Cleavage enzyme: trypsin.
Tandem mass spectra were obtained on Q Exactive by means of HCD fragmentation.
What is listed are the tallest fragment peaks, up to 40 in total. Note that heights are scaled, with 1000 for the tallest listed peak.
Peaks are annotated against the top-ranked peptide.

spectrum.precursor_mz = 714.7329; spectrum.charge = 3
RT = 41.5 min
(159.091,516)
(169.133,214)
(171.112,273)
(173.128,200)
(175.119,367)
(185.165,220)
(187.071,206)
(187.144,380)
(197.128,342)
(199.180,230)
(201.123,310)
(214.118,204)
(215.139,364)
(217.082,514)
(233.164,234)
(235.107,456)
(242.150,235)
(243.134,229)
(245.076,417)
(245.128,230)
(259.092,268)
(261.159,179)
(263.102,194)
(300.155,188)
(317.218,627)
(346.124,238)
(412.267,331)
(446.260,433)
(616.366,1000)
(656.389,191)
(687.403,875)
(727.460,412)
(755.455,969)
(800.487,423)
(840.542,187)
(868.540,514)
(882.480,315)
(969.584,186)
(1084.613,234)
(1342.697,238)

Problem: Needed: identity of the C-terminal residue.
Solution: That is lysine (K).

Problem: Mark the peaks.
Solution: 616.366 y6 | 755.455 b7 | 687.403 y7 | 317.218 y3 | 868.540 b8 | 217.082 internal-TD | 446.260 y4 | 800.487 y8 | 245.076 internal-DE | 727.460 a7 | 187.144 internal-LT-CO | 215.139 internal-LT | 197.128 internal-LT-H2O | 412.267 b4 | 171.112 internal-GI | 259.092 internal-EE | 1342.697 b12 | 346.124 internal-TDE | 242.150 internal-LAG | 1084.613 b10 | 245.128 internal-PF | 243.134 internal-EL | 187.071 internal-EG | 656.389 b6 | 300.155 internal-GIE | 840.542 a8 | 969.584 b9

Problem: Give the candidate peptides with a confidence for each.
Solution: AAIRPFVLTDEELAGIEGLK
Estimated probability: 99%

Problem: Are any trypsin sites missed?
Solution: There are none.

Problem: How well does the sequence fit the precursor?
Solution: The error is +1.7 ppm relative to the theoretical m/z of 714.7317.